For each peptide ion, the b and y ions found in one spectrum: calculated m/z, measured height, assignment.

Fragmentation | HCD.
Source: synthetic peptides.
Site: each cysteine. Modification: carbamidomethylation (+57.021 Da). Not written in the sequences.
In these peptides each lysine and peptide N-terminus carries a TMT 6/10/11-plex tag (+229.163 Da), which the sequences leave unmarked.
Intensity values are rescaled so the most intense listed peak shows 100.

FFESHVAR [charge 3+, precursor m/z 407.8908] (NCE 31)
175.119=32% "y1"
241.645=47% "y4^2"
246.156=43% "y2"
285.161=24% "y5^2"
345.224=100% "y3"
377.239=48% "b1"
423.217=4% "y7^2"
439.224=7% "b5^2"
482.283=30% "y4"
524.307=51% "b2"
569.315=23% "y5"
653.350=59% "b3"
698.358=7% "y6"
740.382=40% "b4"
845.426=8% "y7"
877.441=1% "b5"

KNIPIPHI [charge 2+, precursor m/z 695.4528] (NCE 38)
132.102=1% "y1"
269.161=57% "y2"
366.214=94% "y3"
456.308=27% "b4^2"
512.850=100% "b5^2"
561.376=5% "b6^2"
576.350=4% "y5"
587.428=18% "b1"
629.905=9% "b7^2"
689.434=2% "y6"
701.471=35% "b2"
814.555=61% "b3"
911.608=18% "b4"
1024.692=47% "b5"

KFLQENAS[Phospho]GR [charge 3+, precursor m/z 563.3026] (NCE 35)
175.119=93% "y1"
232.140=50% "y2"
294.218=53% "b1^2"
367.752=72% "b2^2"
424.294=100% "b3^2"
488.323=91% "b4^2"
552.845=98% "b5^2"
587.428=9% "b1"
609.866=65% "b6^2"
645.385=18% "b7^2"

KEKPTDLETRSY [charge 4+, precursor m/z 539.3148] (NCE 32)
182.081=11% "y1"
269.113=8% "y2"
294.218=3% "b1^2"
358.581=14% "b3^3"
358.739=6% "b2^2"
424.615=4% "b5^3"
462.957=100% "b6^3"
500.652=15% "b7^3"
526.262=32% "y4"
537.368=4% "b3^2"
543.666=61% "b8^3"
577.348=16% "b9^3"
655.305=7% "y5"
693.932=3% "b6^2"
719.891=8% "y10^2"
768.389=42% "y6"
784.412=4% "y11^2"
814.995=4% "b8^2"
883.416=4% "y7"
984.463=2% "y8"
1081.516=14% "y9"

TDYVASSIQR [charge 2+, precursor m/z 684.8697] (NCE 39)
175.119=88% "y1"
303.178=12% "y2"
331.218=22% "b1"
416.262=6% "y3"
446.245=100% "b2"
503.294=7% "y4"
590.326=11% "y5"
609.308=55% "b3"
661.363=23% "y6"
708.377=49% "b4"
760.431=14% "y7"
779.414=30% "b5"
866.446=17% "b6"
923.495=60% "y8"
953.478=24% "b7"
1038.521=19% "y9"
1066.562=6% "b8"
1194.620=11% "b9"